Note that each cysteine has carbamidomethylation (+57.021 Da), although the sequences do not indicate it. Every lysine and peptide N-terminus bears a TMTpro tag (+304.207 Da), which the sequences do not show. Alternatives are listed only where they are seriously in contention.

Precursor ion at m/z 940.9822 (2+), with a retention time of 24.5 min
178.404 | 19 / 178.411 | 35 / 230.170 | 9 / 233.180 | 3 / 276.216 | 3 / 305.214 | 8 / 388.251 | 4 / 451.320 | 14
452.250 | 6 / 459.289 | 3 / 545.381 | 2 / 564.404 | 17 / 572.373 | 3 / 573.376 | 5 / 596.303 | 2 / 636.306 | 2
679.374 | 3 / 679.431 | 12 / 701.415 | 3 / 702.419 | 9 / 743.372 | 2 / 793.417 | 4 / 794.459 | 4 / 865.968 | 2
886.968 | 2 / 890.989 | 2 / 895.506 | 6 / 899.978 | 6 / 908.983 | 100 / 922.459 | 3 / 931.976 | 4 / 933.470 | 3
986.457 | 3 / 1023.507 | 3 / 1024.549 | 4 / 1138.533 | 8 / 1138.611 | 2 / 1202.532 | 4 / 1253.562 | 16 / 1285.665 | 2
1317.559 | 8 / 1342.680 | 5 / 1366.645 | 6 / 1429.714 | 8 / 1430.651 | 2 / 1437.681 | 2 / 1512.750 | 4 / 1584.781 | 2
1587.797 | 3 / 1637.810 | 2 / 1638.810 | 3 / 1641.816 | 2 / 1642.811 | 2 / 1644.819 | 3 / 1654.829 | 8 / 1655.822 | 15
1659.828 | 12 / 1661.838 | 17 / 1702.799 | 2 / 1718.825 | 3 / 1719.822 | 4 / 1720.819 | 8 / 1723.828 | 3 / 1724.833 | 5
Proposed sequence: M[Oxidation]SGFNETDDLK
Conf.: very high
Monoisotopic mass: 1879.9483 Da
Cleavages seen: 10 of 10
Observed mass: 1879.950 Da
Termini: one end was not made by the enzyme
Residues the ladder does not order: none
Fragment matches:
908.983  precursor-CH4SO^2+
564.404  y2
1253.562  b9-CH4SO
451.320  y1
679.431  y3
1317.559  b9
1429.714  y10
305.214  cleaved tag
1138.533  b8-CH4SO
895.506  y5
452.250  b1
1366.645  b10-CH4SO
1342.680  y9
1202.532  b8
794.459  y4
793.417  b5-CH4SO
931.976  precursor-H2O^2+
1024.549  y6
922.459  b6-CH4SO
986.457  b6
1023.507  b7-CH4SO
679.374  b4-CH4SO
1285.665  y8
1430.651  b10
743.372  b4
596.303  b3

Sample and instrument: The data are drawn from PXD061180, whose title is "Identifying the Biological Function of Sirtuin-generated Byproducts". Source organism: Homo sapiens. Recorded for this sample: strain: HCT116; material: cell lysate; extract: soluble fraction after 48-58 °C heat gradient; multiplexed treatments: water control, O-acetyl-ADP-ribose, ADP-ribose, nicotinamide, NAD, AMP (1 mM each). Digest: trypsin. Instrument = Orbitrap Fusion Lumos; fragmentation = HCD.